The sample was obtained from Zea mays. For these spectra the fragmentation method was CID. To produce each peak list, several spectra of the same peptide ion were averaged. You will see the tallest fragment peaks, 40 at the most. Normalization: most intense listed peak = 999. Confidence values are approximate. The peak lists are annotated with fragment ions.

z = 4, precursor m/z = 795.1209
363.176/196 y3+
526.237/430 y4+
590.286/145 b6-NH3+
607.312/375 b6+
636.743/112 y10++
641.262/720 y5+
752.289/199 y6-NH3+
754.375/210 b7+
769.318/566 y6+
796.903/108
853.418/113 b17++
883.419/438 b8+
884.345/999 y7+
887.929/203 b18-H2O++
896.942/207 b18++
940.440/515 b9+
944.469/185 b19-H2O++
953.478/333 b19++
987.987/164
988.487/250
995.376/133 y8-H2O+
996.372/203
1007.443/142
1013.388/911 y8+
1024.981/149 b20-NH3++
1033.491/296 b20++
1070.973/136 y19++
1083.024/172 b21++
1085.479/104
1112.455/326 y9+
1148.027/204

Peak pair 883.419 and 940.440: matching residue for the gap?
Taking the difference yields 57.021, in agreement with glycine (G), residue mass 57.021.

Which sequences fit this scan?
NPGPLQFEGPGADSKPISLC[Carbamidomethyl]VEDQDYMGR, 95%

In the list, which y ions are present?
y3, y4, y5, y6, y7, y8, y9, y10 and y19.

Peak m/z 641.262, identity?
You are looking at y5+ at m/z 641.262, which corresponds to the last 5 residues (DYMGR), charge 1+.